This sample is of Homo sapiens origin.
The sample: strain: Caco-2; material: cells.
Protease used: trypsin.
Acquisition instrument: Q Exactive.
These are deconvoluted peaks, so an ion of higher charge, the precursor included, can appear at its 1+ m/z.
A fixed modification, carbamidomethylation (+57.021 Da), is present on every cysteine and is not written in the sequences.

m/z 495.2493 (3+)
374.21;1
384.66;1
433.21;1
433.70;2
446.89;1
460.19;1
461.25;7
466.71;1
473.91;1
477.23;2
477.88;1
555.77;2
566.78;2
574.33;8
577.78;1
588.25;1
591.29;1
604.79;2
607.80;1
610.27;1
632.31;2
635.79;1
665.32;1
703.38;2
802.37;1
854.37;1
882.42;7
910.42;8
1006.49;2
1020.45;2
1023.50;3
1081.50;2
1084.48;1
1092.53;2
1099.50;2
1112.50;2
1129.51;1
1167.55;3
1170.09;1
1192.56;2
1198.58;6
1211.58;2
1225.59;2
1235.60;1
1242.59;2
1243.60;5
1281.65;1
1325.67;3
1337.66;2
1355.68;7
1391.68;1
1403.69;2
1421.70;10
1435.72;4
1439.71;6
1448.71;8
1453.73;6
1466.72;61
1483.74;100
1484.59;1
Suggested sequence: QLLTLSSELSQAR and a calcium ion in place of two protons (+37.947 Da), position not fixed by the fragments (90%)
Protein: Ezrin (EZR, P15311); Species: Homo sapiens; Neutral mass: 1482.726 Da
Fragment assignments: 374.21 (y3), 461.25 (y4), 574.33 (y5), 1129.51 (y10), 1242.59 (y11), 1355.68 (y12), 910.42 (b8), 1023.50 (b9), 1337.66 (y12-18), 1092.53 (b10-18), 882.42 (a8), 1483.74 (prec)